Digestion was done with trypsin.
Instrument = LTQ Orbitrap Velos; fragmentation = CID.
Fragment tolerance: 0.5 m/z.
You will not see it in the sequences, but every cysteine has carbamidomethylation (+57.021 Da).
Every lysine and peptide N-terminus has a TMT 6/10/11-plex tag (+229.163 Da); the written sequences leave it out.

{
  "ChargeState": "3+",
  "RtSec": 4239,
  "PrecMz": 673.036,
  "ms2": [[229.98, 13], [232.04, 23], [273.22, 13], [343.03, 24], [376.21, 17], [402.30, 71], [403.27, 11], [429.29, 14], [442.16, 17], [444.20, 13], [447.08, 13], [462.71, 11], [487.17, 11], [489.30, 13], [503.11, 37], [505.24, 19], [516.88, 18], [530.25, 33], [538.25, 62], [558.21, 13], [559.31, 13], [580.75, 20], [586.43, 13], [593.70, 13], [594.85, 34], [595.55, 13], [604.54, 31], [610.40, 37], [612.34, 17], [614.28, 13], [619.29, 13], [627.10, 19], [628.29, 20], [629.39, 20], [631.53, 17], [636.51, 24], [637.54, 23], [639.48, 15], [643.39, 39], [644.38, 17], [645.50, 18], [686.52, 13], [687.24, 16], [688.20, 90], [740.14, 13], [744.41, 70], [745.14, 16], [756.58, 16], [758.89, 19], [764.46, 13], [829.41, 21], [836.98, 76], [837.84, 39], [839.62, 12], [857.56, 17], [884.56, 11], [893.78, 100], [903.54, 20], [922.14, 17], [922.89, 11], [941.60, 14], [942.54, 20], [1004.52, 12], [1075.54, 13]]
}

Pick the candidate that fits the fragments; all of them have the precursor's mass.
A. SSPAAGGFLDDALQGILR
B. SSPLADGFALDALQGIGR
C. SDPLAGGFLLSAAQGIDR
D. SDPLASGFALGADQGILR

(B)

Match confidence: 99%
Ions assigned:
  232.04 y2
  376.21 a2
  402.30 y4
  403.27 y4 iso1
  530.25 y5
  538.25 b9^2
  580.75 y11^2
  594.85 b10^2
  614.28 b4
  643.39 y6
  644.38 y6 iso1
  688.20 b12^2
  744.41 b13^2
  758.89 y15^2
  829.41 y8
  836.98 b15^2
  857.56 b7
  884.56 b16-H2O^2
  893.78 b16^2
  922.14 b17^2
  942.54 y9
  1004.52 b8
  1075.54 b9